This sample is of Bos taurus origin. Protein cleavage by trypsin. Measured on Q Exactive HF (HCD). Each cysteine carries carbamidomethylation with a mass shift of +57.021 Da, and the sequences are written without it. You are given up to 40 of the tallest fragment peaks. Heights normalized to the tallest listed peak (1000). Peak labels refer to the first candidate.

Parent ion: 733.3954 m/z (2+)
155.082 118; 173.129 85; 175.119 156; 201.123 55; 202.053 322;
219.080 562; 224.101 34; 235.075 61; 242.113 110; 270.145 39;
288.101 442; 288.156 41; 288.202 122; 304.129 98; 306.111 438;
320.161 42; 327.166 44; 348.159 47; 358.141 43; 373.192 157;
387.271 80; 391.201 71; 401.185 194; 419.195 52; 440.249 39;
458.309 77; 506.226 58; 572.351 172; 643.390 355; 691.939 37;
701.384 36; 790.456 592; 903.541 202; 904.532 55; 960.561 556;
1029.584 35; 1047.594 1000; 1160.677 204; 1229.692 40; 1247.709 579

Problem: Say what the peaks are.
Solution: 175.119 = y1 +R; 288.202 = y2 +L; 387.271 = y3 +V; 458.309 = y4 +A; 572.351 = y5 +N; 643.390 = y6 +A; 790.456 = y7 +F; 903.541 = y8 +L; 960.561 = y9 +G; 1047.594 = y10 +S; 1160.677 = y11 +L; 1247.709 = y12 +S; 219.080 = b2 +AM(ox); 306.111 = b3 +S; 419.195 = b4 +L; 506.226 = b5 +S; 1029.584 = y10-H2O; 1229.692 = y12-H2O; 155.082 = b2-CH4SO; 242.113 = b3-CH4SO; 288.101 = b3-H2O; 401.185 = b4-H2O; 391.201 = a4; 173.129 = internal SL-CO; 201.123 = internal SL; 235.075 = internal M(ox)S; 270.145 = internal SLS-H2O; 288.156 = internal SLS; 348.159 = internal M(ox)SL

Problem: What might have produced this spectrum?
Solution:
- AM(ox)SLSGLFANAVLR (almost certain, 99%)

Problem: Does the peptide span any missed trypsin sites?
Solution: None present.

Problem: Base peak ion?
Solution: m/z 1047.594 = y10; the last 10 residues (SGLFANAVLR), charge 1+.